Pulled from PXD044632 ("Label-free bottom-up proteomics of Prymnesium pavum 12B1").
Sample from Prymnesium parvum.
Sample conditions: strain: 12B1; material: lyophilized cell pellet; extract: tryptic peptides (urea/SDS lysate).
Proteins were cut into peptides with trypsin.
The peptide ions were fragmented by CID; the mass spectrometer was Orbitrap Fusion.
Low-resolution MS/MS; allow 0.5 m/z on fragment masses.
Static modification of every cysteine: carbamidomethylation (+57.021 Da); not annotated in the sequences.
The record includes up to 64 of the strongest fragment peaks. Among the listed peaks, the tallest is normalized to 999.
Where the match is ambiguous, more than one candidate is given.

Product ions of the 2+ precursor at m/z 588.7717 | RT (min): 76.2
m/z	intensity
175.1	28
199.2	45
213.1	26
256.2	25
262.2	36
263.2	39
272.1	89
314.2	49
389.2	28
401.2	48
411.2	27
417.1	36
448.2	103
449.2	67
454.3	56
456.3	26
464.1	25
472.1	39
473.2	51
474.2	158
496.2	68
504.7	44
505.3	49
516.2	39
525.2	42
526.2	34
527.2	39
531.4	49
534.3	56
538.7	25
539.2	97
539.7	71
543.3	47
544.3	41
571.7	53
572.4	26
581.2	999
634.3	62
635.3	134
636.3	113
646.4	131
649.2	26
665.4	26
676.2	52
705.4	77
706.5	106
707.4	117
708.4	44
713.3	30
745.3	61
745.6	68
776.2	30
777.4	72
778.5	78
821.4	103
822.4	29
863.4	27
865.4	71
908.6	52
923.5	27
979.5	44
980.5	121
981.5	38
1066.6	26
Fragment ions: [(175.1, "y(1)"), (199.2, "b(2)"), (262.2, "y(2)"), (314.2, "b(3)"), (401.2, "b(4)"), (448.2, "y(3)"), (454.3, "b(5)-18"), (472.1, "b(5)"), (525.2, "b(6)-18"), (543.3, "b(6)"), (634.3, "y(4)"), (705.4, "y(5)"), (863.4, "y(7)")]
Interpretation: TPDSAAWWSR, probability 90%
Mods: none
Chemical formula: C53H73N15O16
Calculated monoisotopic mass: 1175.5360 Da
Cleavages seen: 8 of 9
Protein: Glucosylceramidase (AB1Y20_005708, A0AB34J2U4)
Protein positions: 339-348
Protein's organism: Prymnesium parvum
Order not shown by the fragments: T1-P2